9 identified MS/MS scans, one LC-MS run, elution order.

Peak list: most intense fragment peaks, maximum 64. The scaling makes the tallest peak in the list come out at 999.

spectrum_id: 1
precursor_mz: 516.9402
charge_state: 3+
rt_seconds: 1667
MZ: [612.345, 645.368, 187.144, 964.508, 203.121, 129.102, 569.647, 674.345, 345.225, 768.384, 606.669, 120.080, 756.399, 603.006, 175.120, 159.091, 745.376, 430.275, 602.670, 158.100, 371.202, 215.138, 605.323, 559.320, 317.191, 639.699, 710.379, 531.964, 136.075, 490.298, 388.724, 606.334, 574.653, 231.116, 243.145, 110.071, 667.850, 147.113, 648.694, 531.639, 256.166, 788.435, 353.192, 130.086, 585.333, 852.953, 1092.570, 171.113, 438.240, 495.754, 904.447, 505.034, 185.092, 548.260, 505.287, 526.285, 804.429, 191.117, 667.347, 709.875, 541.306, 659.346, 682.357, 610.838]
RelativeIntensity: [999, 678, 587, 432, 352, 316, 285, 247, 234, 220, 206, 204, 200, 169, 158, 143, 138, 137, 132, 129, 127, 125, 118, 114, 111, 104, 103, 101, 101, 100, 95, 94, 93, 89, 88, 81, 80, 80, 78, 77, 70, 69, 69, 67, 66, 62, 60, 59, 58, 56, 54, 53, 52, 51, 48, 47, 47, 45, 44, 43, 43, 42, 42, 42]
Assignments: y_1+ +R (175.120), y_3+ +AA (317.191), y_4+ +L (430.275), y_5+ +E (559.320), y_6+ +D (674.345), y_7+ +A (745.376), y_12++ (667.347), b_7+ (804.429), b_8++ +A (438.240), b_9++ +D (495.754), y_5-H2O+ (541.306), F immonium (120.080)
Potential peptides:
#1 SKRPTSFADELAAR	highly likely
Formula: C66H109N21O22
Precursor mass error: -4.4 ppm
Share of listed intensity explained: 15%

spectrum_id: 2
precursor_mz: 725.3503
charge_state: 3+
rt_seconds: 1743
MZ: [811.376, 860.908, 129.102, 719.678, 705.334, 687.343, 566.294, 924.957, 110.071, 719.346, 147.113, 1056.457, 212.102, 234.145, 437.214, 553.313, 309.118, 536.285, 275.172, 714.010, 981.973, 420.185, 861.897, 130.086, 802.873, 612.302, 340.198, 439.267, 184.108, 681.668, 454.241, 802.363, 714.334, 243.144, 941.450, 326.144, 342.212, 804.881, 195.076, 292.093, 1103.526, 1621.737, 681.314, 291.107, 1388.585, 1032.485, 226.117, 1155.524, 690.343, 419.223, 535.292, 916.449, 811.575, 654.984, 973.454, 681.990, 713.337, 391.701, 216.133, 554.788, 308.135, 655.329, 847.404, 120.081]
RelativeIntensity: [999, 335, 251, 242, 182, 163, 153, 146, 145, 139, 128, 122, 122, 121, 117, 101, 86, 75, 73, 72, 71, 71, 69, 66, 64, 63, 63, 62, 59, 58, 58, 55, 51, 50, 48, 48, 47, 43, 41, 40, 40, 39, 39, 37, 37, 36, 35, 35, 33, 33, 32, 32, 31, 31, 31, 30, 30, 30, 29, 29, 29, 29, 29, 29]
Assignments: y_1+ +K (147.113), y_2+ +S (234.145), y_4+ +GQ (419.223), y_5+ +F (566.294), y_6+ +D (681.314), y_10++ (554.788), y_11++ +D (612.302), y_13++ +GE (705.334), y_15+ +PD (1621.737), y_15++ (811.376), y_16++ +V (860.908), y_17++ +K (924.957), y_18++ +N (981.973), y_18+++ (654.984), b_2+ +NP (212.102), b_3+ +N (326.144), b_4+ +K (454.241), b_5+ +V (553.313), b_15++ (804.881), y_1-H2O+ (129.102), y_1-NH3+ (130.086), y_2-H2O+ (216.133), y_15-H2O++ (802.363), y_17-NH3++ (916.449), y_18-NH3++ (973.454), b_2-NH3+ (195.076), b_3-H2O+ (308.135), b_3-NH3+ (309.118), b_4-NH3+ (437.214), b_5-H2O+ (535.292), b_5-NH3+ (536.285), a_2+ (184.108), precursor-H2O+++ (719.346), precursor-NH3+++ (719.678), int NK (243.144), int PNK (340.198), int NKV (342.212), int FGQS (420.185), int PNKV (439.267), F immonium (120.081)
Potential peptides:
#1 NPNKVPDGEDRSALDFGQSK	almost certain
Formula: C91H144N28O34
Precursor mass error: -5.0 ppm
Share of listed intensity explained: 76%

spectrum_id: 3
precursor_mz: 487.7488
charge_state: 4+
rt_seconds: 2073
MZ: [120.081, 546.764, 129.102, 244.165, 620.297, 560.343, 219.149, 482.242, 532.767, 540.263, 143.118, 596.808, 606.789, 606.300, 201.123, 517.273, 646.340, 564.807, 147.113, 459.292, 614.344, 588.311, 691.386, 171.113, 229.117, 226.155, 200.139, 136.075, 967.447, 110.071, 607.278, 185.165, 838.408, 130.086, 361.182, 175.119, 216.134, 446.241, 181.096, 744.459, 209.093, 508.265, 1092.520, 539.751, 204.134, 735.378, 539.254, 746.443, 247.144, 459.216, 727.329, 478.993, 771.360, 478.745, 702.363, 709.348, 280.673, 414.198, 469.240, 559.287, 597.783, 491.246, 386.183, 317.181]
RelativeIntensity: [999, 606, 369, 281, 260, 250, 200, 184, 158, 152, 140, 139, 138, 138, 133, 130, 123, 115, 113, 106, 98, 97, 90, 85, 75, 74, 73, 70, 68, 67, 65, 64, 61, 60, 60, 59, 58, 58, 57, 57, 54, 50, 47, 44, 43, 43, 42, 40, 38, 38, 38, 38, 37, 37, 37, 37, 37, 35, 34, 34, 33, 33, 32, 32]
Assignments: y_1+ +K (147.113), y_2+ +P (244.165), y_4+ +SK (459.292), y_5+ +T (560.343), y_5++ (280.673), y_6+ +M (691.386), y_9+++ +NEF (361.182), b_8++ (491.246), y_1-H2O+ (129.102), y_1-NH3+ (130.086), y_2-H2O+ (226.155), b_2-H2O+ (209.093), b_6-H2O+ (702.363), b_8-H2O++ (482.242), b_9-H2O+ (1092.520), b_9-H2O++ (546.764), b_10-H2O++ (620.297), int LS (201.123), int SK (216.134), int TSK (317.181), H immonium (110.071), F immonium (120.081)
Potential peptides:
#1 EPLSHRFNEFMTSKPK	highly likely
Formula: C87H134N24O25S
Precursor mass error: -0.6 ppm
Share of listed intensity explained: 56%

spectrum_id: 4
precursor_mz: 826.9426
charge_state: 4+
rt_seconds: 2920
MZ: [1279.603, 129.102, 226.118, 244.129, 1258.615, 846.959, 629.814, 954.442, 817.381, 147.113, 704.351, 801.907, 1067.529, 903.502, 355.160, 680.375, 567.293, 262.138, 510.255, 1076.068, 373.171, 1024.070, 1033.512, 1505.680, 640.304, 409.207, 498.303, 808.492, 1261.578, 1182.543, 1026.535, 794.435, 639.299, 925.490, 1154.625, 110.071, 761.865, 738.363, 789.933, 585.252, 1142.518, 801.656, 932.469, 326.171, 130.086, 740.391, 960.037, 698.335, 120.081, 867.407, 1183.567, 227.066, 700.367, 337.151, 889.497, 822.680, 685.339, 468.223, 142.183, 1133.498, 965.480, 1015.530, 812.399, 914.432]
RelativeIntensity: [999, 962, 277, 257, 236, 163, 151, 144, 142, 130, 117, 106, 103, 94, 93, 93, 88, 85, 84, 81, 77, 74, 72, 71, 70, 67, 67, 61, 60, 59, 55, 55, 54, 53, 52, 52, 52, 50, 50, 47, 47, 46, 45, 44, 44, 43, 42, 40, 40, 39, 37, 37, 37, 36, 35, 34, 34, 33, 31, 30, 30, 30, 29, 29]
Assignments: y_1+ +K (147.113), y_6+ (700.367), y_8+ +TM (932.469), y_9+ +T (1033.512), y_11+ +PQ (1258.615), y_11++ (629.814), y_19++ (1076.068), b_4+ (498.303), b_8+ (925.490), b_9+ +T (1026.535), b_10+ +K (1154.625), b_13++ +PEV (740.391), b_14++ +V (789.933), b_15++ +N (846.959), b_16++ +I (903.502), b_17++ +L (960.037), b_18++ +Q (1024.070), y_1-H2O+ (129.102), y_1-NH3+ (130.086), y_12-NH3++ (685.339), b_2-NH3++ (120.081), precursor-NH3++++ (822.680), int PEV (326.171)
Potential peptides:
#1 VREIPQAMTKPEVVNILQPQTTMNPDRAK	almost certain
Formula: C142H242N42O44S2
Precursor mass error: -0.6 ppm
Share of listed intensity explained: 40%

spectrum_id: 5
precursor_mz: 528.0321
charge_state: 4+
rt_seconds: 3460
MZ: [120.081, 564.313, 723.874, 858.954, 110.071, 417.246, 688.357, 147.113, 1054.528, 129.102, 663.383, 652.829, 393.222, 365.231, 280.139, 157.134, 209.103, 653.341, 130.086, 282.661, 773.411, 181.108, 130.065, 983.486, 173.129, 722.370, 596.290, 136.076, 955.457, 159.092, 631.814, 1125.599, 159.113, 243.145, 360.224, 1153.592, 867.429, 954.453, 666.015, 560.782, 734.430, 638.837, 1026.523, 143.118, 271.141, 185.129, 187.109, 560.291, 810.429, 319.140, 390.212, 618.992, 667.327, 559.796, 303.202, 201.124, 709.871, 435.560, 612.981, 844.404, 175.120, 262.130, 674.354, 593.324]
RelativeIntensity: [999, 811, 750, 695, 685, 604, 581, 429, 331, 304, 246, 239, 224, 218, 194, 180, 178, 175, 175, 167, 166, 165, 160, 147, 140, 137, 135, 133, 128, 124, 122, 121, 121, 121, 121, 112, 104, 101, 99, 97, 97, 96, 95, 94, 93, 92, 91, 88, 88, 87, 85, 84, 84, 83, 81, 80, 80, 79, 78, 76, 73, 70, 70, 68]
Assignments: y_1+ +K (147.113), y_3+ +GV (303.202), y_4+ +G (360.224), y_5+ +G (417.246), y_6+ +F (564.313), y_6++ (282.661), y_7+ +V (663.383), y_15++ (810.429), y_16++ +P (858.954), y_19+++ +AAH (666.015), b_2+ +LA (185.129), b_4+ +AH (393.222), b_10++ (559.796), b_11+++ +W (435.560), b_12++ +A (688.357), b_13++ +A (723.874), b_14++ +V (773.411), y_1-H2O+ (129.102), y_1-NH3+ (130.086), a_2+ (157.134), a_4+ (365.231), int AH-CO (181.108), int AH (209.103), int GGGV (271.141), int AAH (280.139), int FGGG (319.140), H immonium (110.071), F immonium (120.081), W immonium (159.092)
Potential peptides:
#1 LAAHPLNNRMWAAVFGGGVK	almost certain
Formula: C96H149N29O23S
Precursor mass error: -5.2 ppm
Share of listed intensity explained: 68%

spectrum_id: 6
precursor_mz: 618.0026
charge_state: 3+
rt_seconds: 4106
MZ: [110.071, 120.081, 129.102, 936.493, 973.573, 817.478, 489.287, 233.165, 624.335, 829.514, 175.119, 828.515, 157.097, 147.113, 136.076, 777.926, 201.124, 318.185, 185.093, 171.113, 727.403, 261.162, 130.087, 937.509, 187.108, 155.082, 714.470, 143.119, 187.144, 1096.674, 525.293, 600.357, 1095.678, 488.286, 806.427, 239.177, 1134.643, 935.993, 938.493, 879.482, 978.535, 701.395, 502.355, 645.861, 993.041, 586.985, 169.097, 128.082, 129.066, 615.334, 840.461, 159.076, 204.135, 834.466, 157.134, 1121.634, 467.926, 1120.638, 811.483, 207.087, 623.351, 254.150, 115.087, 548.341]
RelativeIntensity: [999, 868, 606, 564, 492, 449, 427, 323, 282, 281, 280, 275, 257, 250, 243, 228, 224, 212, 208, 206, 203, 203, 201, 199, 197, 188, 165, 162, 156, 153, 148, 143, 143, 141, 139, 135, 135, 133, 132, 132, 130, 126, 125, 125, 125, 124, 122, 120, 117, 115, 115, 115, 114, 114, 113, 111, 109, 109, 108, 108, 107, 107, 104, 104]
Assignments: y_1+ +K (147.113), y_2+ +G (204.135), y_8+ (978.535), y_10+ +GV (1134.643), y_12++ +GV (645.861), y_13++ +Y (727.403), y_14++ +T (777.926), y_15++ +L (834.466), b_2+ +SP (185.093), y_1-H2O+ (129.102), y_1-NH3+ (130.087), y_2-NH3+ (187.108), a_2+ (157.097), Y immonium (136.076)
Potential peptides:
#1 SPLTYGVGVLNRYVEGK	almost certain
Formula: C84H134N22O25
Precursor mass error: -1.7 ppm
Share of listed intensity explained: 22%
Likely also present: IFGVTTLDIVR [z=2] - y_1+ (175.119), b_2+ (261.162), b_3+ (318.185), y_7+ (817.478), y_9+ (973.573), y_10+ (1120.638)

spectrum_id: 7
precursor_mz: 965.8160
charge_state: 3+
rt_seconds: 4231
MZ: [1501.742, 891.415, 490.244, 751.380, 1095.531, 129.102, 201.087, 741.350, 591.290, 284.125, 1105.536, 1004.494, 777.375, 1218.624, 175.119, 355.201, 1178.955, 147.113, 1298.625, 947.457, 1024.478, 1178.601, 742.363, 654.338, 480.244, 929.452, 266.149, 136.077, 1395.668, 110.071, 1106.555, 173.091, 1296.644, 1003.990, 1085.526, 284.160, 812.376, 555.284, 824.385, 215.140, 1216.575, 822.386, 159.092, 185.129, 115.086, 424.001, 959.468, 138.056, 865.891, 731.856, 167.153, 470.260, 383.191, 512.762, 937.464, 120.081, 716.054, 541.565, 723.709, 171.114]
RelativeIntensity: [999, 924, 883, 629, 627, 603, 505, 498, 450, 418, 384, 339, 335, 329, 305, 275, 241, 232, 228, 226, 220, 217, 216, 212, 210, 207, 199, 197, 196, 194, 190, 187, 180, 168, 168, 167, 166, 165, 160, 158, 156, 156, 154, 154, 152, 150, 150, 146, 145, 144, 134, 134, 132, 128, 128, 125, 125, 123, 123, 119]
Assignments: y_1+ +R (175.119), y_4+ +PMS (490.244), y_5+ +T (591.290), y_6+ +W (777.375), y_7+ +N (891.415), y_8+ +I (1004.494), y_9+ +T (1105.536), y_10+ +L (1218.624), y_13+ +PGE (1501.742), y_13++ (751.380), y_27++ (1298.625), b_2+ +EA (201.087), b_7+ (654.338), y_13-H2O++ (742.363), a_2+ (173.091), int AV (171.114), int LT (215.140), int VPS-H2O (266.149), int PGE (284.125), int VPS (284.160), W immonium (159.092)
Potential peptides:
#1 EAVPSVAPSGLSGGGGAPGELTINWTPMSR	highly likely
Formula: C125H199N35O42S
Precursor mass error: +1.0 ppm
Share of listed intensity explained: 51%

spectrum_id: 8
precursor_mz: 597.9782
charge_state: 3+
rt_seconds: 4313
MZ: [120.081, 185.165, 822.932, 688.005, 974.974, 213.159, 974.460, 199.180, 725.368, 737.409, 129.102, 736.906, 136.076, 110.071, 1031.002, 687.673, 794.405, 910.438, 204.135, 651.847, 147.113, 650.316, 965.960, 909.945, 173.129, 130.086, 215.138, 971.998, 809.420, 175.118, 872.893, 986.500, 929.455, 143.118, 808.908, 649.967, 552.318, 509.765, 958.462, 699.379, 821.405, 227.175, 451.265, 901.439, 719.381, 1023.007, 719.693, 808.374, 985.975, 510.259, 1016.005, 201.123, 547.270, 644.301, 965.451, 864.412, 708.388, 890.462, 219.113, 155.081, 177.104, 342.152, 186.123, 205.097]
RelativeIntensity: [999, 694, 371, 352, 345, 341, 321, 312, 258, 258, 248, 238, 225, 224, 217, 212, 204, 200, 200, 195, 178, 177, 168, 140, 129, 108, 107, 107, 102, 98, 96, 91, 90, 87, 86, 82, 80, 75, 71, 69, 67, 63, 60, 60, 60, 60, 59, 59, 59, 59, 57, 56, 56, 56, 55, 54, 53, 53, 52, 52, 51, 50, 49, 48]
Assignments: y_1+ +R (175.118), y_3+ +YL (451.265), y_4+ +T (552.318), y_5+ +F (699.379), y_10++ (651.847), y_11++ +I (708.388), y_12++ +G (736.906), y_13++ +D (794.405), y_14++ +G (822.932), b_2+ +FG (205.097), b_10++ (547.270), b_14++ (809.420), a_2+ (177.104), F immonium (120.081), Y immonium (136.076), y_12++ iso1 (737.409)
Potential peptides:
#1 FGDGIGRYNIFTYLR	almost certain
Formula: C84H122N22O22
Precursor mass error: +1.3 ppm
Share of listed intensity explained: 31%

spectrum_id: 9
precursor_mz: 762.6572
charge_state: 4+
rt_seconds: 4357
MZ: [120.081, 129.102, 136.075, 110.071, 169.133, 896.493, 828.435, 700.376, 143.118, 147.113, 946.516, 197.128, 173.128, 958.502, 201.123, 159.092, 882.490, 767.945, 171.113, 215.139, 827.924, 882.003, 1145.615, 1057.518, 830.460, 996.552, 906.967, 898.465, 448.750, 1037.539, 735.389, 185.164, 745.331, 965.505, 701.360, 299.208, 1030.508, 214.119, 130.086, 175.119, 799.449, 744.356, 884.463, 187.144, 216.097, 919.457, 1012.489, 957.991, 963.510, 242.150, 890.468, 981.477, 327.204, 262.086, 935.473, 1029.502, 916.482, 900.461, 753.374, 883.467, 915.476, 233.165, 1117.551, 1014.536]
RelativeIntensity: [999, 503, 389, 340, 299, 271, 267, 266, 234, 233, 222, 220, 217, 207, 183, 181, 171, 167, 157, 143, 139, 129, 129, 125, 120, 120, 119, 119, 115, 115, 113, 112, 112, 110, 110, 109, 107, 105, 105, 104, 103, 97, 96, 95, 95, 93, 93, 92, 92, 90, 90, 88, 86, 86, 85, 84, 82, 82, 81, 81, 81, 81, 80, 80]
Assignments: y_1+ +R (175.119), y_6+ (700.376), y_7+ +V (799.449), y_8+ +P (896.493), y_8++ (448.750), y_14++ (767.945), y_16++ +DI (882.003), y_17++ +E (946.516), b_3+ +GVG (214.119), b_4+ +I (327.204), b_11+ (1057.518), a_2+ (129.102), a_4+ (299.208)
Potential peptides:
#1 GVGIISEGNETVEDIAARLNIPVSQVNPR	highly likely
Formula: C130H219N39O45
Precursor mass error: -1.6 ppm
Share of listed intensity explained: 23%

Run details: Species listed for the study: Homo sapiens and Mus musculus. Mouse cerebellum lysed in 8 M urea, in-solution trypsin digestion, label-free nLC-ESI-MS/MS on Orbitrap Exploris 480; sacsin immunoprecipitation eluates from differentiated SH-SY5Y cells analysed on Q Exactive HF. The sample: strain: C57BL/6; material: cerebellum; genotype: wild type; extract: whole tissue lysate (8 M urea); method: Orbitrap Exploris 480. Digestion protease: trypsin. These are HCD spectra.